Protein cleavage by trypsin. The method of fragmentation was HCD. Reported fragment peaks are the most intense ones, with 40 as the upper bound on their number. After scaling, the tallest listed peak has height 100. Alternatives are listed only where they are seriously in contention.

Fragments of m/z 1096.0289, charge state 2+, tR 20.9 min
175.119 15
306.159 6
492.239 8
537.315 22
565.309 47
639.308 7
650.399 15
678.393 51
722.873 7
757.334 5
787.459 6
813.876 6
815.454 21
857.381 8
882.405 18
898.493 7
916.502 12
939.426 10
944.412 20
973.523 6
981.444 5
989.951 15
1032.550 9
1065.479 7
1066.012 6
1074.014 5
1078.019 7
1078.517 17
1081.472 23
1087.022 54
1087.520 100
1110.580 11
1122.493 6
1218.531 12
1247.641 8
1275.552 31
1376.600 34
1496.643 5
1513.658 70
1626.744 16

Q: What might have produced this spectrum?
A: VLTNHIHTGHHSSMFWMR [confident, 99%]

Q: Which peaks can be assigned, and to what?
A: y1 at 175.12, y2 at 306.16, y3 at 492.24, a5 at 537.32, b5 at 565.31, y4 at 639.31, a6 at 650.40, b6 at 678.39, y12++ at 757.33, a7 at 787.46, y13++ at 813.88, b7 at 815.45, y6 at 857.38, y14++ at 882.41, b8-H2O at 898.49, b8 at 916.50, y15++ at 939.43, y7 at 944.41, b9 at 973.52, y16-NH3++ at 981.44, y16++ at 989.95, y8 at 1081.47, p-H2O++ at 1087.02, p-NH3++ at 1087.52, b10 at 1110.58, y9 at 1218.53, b11 at 1247.64, y10 at 1275.55, y11 at 1376.60, y12-NH3 at 1496.64, y12 at 1513.66, y13 at 1626.74

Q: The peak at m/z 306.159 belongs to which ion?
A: That peak, m/z 306.159, is y2: the last 2 residues (MR), charge 1+.

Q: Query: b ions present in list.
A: b5, b6, b7, b8, b9, b10 and b11.